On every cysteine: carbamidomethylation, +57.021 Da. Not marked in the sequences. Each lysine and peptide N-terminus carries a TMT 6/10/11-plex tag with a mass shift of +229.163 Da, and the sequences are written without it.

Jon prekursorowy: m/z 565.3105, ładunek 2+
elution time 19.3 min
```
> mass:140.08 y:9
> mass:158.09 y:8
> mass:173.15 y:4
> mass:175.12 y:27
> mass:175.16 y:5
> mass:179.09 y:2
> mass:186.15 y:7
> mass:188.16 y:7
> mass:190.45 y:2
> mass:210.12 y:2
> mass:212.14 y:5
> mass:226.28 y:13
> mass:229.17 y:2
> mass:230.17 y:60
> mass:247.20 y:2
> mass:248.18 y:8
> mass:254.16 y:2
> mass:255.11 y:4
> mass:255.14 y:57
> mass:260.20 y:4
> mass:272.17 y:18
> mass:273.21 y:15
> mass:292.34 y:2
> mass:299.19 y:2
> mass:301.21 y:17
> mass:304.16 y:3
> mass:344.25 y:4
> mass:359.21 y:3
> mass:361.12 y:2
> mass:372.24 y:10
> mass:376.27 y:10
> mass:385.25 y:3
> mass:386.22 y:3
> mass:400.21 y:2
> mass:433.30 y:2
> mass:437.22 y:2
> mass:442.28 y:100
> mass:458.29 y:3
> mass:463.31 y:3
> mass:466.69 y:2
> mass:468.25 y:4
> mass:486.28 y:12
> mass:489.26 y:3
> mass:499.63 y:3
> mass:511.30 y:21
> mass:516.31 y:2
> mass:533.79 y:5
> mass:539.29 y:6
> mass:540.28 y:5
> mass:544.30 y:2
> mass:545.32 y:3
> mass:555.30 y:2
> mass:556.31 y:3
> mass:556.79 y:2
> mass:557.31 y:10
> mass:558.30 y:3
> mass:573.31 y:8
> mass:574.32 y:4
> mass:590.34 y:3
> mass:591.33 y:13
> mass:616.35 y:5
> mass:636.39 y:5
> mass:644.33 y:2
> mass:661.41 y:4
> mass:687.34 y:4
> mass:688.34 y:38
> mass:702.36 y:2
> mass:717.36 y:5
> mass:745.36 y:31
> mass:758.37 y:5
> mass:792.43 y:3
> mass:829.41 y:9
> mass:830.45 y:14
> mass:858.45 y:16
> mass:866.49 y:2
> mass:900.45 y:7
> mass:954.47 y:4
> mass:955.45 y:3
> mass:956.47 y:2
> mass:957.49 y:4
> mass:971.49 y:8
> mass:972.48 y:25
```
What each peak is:
y1	175.12
y2	272.17
y3	385.25
y4	442.28
y5	557.31
y6	644.33
y7	758.37
y8	829.41
b1	301.21
b2	372.24
b3	486.28
b4	573.31
b5	688.34
b6	745.36
b7	858.45
y1-NH3	158.09
y2-H2O	254.16
y2-NH3	255.14
y5-NH3	540.28
b4-H2O	555.30
a1	273.21
a2	344.25
a3	458.29
a4	545.32
a7	830.45
prec-H2O++	556.31
prec-NH3++	556.79
tag ion	230.17
Potential peptides:
- AANSN[Deamidated]GLPR (99%)
Modified residues: deamidation on N5
Chemical formula: C44[13C]4H81N14[15N]O16
Mass error: -2.3 ppm
Intensity explained: 65%
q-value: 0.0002
Source protein: SH3 domain-binding protein 4 (SH3BP4, Q9P0V3)
Residues: 8-16

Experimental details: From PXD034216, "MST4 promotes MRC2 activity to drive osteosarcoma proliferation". The sample was obtained from Homo sapiens. The sample: strain: SaOS-2; material: osteosarcoma cells; tmt mix: MST4 overexpression and empty vector control, three replicates each. Protein cleavage by trypsin. The measurements used Orbitrap Fusion as the mass spectrometer and HCD for fragmentation.